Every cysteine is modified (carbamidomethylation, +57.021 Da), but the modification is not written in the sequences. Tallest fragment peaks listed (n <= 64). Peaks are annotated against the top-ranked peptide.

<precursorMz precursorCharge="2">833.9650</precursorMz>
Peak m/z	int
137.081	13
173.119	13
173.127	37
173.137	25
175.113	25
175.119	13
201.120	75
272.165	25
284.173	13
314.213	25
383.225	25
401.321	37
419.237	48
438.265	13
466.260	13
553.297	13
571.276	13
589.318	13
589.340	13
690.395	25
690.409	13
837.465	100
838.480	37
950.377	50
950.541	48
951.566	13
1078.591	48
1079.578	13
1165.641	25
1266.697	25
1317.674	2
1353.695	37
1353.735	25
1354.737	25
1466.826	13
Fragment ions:
* 175.119 = y1
* 272.165 = y2
* 419.237 = y3
* 589.340 = y5
* 690.395 = y6
* 837.465 = y7
* 950.541 = y8
* 1165.641 = y10
* 1266.697 = y11
* 1353.735 = y12
* 1466.826 = y13
* 201.120 = b2
* 314.213 = b3
* 589.318 = b6
* 1078.591 = b10
* 383.225 = b4-H2O
* 173.127 = a2
* 838.480 = y7 iso1
* 1079.578 = b10 iso1
* 1354.737 = y12 iso1
Match: SLLSTSQIFTGIFPR [almost certain, 99%]
Mods: none
Precursor error: +3.9 ppm
Cleavages seen: 12 of 14
Source protein: Alpha-mannosidase (VvCHDh000576_0, A0A438EC64)
Organism: Vitis vinifera

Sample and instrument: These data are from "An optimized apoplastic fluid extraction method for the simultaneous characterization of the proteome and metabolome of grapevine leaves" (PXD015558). The material is from Vitis vinifera. Apoplastic fluid from vacuum-infiltrated leaves; proteins precipitated with ammonium acetate in methanol, separated by 1D gel into two fractions, in-gel trypsin digestion; nanoLC425 Eksigent coupled to a TripleTOF 6600, search against NCBI Vitis vinifera. Sample conditions: material: leaf apoplastic fluid; extract: apoplastic proteins, methanol/ammonium acetate precipitated, in-gel trypsin digest. Protease for the digest: trypsin. MS used: TripleTOF 6600.